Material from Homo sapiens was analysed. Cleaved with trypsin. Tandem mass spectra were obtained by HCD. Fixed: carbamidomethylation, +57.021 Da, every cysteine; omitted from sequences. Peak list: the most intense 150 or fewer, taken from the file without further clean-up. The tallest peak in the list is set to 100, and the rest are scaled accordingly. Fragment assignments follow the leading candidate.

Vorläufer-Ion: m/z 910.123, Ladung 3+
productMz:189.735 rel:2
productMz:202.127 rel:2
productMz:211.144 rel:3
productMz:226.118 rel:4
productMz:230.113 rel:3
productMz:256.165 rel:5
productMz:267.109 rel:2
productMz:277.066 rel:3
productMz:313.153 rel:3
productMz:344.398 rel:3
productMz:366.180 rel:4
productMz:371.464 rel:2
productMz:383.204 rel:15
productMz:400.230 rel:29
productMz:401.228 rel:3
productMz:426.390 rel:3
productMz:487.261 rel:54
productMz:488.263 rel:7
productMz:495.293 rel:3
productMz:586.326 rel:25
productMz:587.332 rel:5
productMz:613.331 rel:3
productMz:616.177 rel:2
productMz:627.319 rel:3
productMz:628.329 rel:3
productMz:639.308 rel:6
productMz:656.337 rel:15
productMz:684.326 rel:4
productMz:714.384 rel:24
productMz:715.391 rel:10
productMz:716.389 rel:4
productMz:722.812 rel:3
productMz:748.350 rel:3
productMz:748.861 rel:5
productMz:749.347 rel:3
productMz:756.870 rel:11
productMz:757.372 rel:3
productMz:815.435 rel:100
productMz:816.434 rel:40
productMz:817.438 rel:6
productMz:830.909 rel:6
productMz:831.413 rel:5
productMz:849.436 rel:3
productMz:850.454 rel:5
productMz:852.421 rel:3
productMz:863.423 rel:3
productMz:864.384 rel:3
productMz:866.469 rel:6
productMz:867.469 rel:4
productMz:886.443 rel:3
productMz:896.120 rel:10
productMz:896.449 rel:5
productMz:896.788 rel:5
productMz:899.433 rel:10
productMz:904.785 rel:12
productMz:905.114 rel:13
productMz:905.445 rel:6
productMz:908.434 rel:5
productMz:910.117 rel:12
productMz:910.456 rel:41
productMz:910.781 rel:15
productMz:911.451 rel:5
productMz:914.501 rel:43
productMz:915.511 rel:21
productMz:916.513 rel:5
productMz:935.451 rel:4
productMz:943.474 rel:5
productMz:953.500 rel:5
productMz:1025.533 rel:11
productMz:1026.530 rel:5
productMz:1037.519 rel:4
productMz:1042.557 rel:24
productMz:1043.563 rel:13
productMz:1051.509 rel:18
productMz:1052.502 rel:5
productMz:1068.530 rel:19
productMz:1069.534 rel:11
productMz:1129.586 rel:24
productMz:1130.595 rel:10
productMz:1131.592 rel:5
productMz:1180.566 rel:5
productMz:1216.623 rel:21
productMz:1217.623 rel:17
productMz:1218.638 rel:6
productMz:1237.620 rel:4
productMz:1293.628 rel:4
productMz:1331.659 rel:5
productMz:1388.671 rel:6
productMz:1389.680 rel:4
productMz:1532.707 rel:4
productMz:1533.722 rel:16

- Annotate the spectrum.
  y3 +PQR (400.230) | y4 +S (487.261) | y5 +V (586.326) | y6 +Q (714.384) | y7 +T (815.435) | y8 +V (914.501) | y9 +Q (1042.557) | y10 +S (1129.586) | y11 +S (1216.623) | y12 +D (1331.659) | y13 +G (1388.671) | y15 +GS (1532.707) | y16++ +K (830.909) | y24++ (1293.628) | b2 +[+43.0058]-VL (256.165) | b5 +EDR (656.337) | b7 +PL (866.469) | b8 +S (953.500) | b9 +D (1068.530) | b11++ +KG (627.319) | b14++ +SGD (756.870) | y3-NH3 (383.204) | y9-NH3 (1025.533) | b5-NH3 (639.308) | b7-NH3 (849.436) | b9-NH3 (1051.509) | b14-NH3++ (748.350) | parent+++ (910.117) | int. PL (211.144) | int. PQ (226.118) | int. TQ (230.113) | y4 isotope (488.263) | y5 isotope (587.332) | y6 isotope (715.391) | y6 2nd isotope (716.389) | b14++ isotope (757.372) | y7 isotope (816.434) | y7 2nd isotope (817.438) | y16++ isotope (831.413) | b7 isotope (867.469) | y8 isotope (915.511) | y8 2nd isotope (916.513) | y9-NH3 isotope (1026.530) | y9 isotope (1043.563) | b9 isotope (1069.534) | y10 isotope (1130.595) | y10 2nd isotope (1131.592) | y11 isotope (1217.623) | y13 isotope (1389.680)

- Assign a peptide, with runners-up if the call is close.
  {"[+43.0058]-VLEDRPLSDKGSGDSSQVTQVSPQR": "near certain"}

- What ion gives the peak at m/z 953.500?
  You are looking at b8 at m/z 953.500, which corresponds to the first 8 residues (VLEDRPLS), charge 1+.

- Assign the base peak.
  The peak at m/z 815.435 is the ion y7, which here means the last 7 residues (TQVSPQR), charge 1+.

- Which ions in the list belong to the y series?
  y3, y4, y5, y6, y7, y8, y9, y10, y11, y12, y13, y15, y16 and y24.

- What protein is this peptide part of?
  Integrin beta-3 (ITGB3, P05106), residues 89 to 113.